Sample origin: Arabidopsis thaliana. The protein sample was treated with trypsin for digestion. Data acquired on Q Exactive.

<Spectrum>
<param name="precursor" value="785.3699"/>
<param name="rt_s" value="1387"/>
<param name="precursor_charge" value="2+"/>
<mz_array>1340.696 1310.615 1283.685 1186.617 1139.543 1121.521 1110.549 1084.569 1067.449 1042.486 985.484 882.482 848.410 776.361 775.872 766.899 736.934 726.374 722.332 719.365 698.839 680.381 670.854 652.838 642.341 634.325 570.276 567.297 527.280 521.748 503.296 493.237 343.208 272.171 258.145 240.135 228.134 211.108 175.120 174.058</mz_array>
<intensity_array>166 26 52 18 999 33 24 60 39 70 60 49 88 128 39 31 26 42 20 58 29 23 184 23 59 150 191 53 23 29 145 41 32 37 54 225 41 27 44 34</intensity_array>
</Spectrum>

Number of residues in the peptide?
14 residues in total.

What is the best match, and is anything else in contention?
[+42.0106]-MEKPGHETDIAGSR 0.99

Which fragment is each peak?
y1 175.120; y5 503.296; y7 719.365; y8 848.410; y9 985.484; y9 2+ 493.237; y10 1042.486; y10 2+ 521.748; y11 1139.543; y11 2+ 570.276; y12 2+ 634.325; y13 2+ 698.839; b1 174.058; b6 722.332; b9 1067.449; y11-H2O 1121.521; prec-H2O 2+ 776.361; int(EK-H2O) 240.135; int(EK) 258.145
Likely co-fragmented peptide: VQGPTTTTTISHAPR/2 at m/z 783.91, with b2 228.134; y2 272.171; y3 343.208; y5 567.297; y6 680.381; y8 882.482; y10 1084.569